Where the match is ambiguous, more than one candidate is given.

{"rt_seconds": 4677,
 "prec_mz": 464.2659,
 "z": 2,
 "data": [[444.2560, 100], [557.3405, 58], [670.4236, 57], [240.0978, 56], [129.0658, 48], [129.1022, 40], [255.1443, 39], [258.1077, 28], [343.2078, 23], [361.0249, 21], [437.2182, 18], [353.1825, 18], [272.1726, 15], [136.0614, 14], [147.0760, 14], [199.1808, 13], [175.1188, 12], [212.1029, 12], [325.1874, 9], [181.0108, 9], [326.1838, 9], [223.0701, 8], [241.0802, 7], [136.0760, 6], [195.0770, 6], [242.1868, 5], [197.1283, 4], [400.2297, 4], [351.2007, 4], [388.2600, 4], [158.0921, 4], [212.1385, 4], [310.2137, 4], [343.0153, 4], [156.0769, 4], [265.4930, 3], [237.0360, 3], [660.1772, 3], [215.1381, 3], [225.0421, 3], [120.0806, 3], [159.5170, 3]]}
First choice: EQLITAPR (prob. 0.99)
Modifications: none; Mass error: -1.4 ppm; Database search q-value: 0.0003; Protein match: Dipeptidyl-peptidase 5 (AFUA_2G09030, P0C959); Residues: 22-29; Neutral mass: 926.517 Da; Specificity: one end was not made by the enzyme
Annotated peaks: y4+ 444.26 | y5+ 557.34 | y6+ 670.42 | b2-H2O+ 240.10 | y2-NH3+ 255.14 | b2+ 258.11 | y3+ 343.21 | b3-H2O+ 353.18 | y2+ 272.17 | y1+ 175.12 | y3-NH3+ 326.18 | b2-NH3+ 241.08 | internal IT-H2O 197.13 | y1-NH3+ 158.09 | internal IT 215.14

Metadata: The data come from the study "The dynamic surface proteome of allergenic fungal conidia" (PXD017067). For digestion, trypsin was used. The spectra were recorded on Q Exactive.